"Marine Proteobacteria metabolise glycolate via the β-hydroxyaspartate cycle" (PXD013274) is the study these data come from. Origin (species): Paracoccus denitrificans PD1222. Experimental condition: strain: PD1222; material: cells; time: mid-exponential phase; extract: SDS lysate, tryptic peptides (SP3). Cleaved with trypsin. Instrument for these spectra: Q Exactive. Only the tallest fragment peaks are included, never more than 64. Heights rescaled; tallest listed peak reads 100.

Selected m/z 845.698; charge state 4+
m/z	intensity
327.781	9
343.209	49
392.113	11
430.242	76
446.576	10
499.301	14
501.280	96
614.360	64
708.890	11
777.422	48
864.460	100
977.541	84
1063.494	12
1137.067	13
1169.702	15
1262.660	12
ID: LPTIIIGHAGQSLDWTAQNTDGILSYIASPAR (confidence 0.90)
Molecular formula: C151H239N41O47
Backbone bonds with an ion: 9 of 31
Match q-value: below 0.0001
Neutral mass: 3378.763 Da
Fragment assignments: 343.209 = y3, 430.242 = y4, 501.280 = y5, 614.360 = y6, 708.890 = b14++, 777.422 = y7, 864.460 = y8, 977.541 = y9, 1137.067 = b22-NH3++, 1262.660 = y12